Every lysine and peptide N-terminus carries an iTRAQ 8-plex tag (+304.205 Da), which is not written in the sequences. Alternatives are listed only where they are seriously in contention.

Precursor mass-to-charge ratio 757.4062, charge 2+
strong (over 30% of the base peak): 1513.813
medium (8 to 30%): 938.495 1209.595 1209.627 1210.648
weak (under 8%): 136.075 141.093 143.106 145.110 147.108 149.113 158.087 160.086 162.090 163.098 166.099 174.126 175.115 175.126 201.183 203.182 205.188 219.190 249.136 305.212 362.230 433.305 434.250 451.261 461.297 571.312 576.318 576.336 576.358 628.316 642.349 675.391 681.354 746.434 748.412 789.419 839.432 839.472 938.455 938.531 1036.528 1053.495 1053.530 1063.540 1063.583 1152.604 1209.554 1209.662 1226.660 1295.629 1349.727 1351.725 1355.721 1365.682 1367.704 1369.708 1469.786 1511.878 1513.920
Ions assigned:
y3+ 451.261
y5+ 681.354
y7+ 839.432
y8+ 938.495
y9+ 1053.530
y10+ 1152.604
b1+ 362.230
b2+ 461.297
b3+ 576.336
b4+ 675.391
b5+ 746.434
b8+ 1063.540
a2+ 433.305
precursor-H2O++ 748.412
precursor+ 1513.813
immonium Y 136.075
cleaved tag 305.212
Proposed peptide: GVDVASTEYIR
Reliability: very high, 99%
Monoisotopic mass: 1512.8091 Da
Explained intensity: 47%
Precursor neutral mass: 1512.798 Da

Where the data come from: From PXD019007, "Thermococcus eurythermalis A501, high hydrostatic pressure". The sample analysed here came from Thermococcus eurythermalis. Protein digestion was performed with trypsin. Instrument: TripleTOF 5600.